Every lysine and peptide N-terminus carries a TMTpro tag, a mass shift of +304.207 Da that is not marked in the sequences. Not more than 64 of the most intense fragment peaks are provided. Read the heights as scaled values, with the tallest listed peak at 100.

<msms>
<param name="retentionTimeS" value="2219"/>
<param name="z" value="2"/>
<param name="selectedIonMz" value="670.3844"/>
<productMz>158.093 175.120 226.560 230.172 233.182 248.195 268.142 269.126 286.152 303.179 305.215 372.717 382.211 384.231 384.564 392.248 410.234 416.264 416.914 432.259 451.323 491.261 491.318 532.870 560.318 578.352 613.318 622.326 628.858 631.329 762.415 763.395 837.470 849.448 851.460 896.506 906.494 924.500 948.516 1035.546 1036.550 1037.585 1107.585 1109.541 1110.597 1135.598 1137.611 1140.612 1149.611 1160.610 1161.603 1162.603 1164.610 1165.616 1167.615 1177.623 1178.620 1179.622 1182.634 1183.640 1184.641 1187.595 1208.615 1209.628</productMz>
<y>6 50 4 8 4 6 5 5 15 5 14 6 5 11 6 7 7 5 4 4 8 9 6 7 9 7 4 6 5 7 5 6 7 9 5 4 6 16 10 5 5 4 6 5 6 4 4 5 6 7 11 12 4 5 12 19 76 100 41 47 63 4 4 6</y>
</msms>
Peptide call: SVSTTGSLQR (confidence 99%)
Formula: C49[13C]7H99N15[15N]2O20 | Error: +8.6 ppm | Share of listed intensity explained: 24% | Bond coverage: 8 of 9 | Precursor neutral mass: 1338.754 Da
Peak identities: 158.093 y(1)-NH3; 175.120 y(1); 286.152 y(2)-NH3; 303.179 y(2); 305.215 whole tag; 392.248 b(1); 416.264 y(3); 491.318 b(2); 560.318 y(5); 578.352 b(3); 762.415 y(7); 837.470 b(6); 849.448 y(8); 896.506 a(7); 906.494 b(7)-H2O; 924.500 b(7); 948.516 y(9); 1037.585 b(8)

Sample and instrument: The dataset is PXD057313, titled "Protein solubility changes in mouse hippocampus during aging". The sample was obtained from Mus musculus. Sample details: run type: fraction series; material: hippocampus; fraction: 34. The protein sample was treated with trypsin for digestion. The mass spectrometer used was Orbitrap Exploris 480, with HCD as the fragmentation method.